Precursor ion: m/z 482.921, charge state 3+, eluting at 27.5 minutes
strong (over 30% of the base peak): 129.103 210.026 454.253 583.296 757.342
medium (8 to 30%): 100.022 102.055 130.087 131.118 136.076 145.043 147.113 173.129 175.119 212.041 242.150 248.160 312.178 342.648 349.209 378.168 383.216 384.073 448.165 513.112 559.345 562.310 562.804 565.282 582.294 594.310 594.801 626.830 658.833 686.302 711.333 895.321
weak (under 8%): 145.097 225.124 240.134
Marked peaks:
129.10 → y1-H2O
130.09 → y1-NH3
147.11 → y1
225.12 → b2-NH3
242.15 → b2
248.16 → y2
349.21 → y3
559.35 → y5
594.31 → y10-H2O++
594.80 → y10-NH3++
658.83 → y11-NH3++
Top candidate: LQQDKM[+15.9949]QPITTK
How sure: 0.90
Explained intensity: 23%
Cleavages seen: 5 of 11
Protein: Cationic outer membrane protein OmpH (ompH_1, D8DT44)
Protein positions: 109-120
Protein's organism: Segatella baroniae
Neutral mass: 1445.741 Da
Stretches of unproven order: L1-Q2, Q3-Q7, P8-I9

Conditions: The sample under study is from Segatella baroniae B14. The sample: strain: B14; material: cells; medium: M2-B. Cleavage enzyme: trypsin. The instrument was Q Exactive HF, and the fragmentation method was HCD.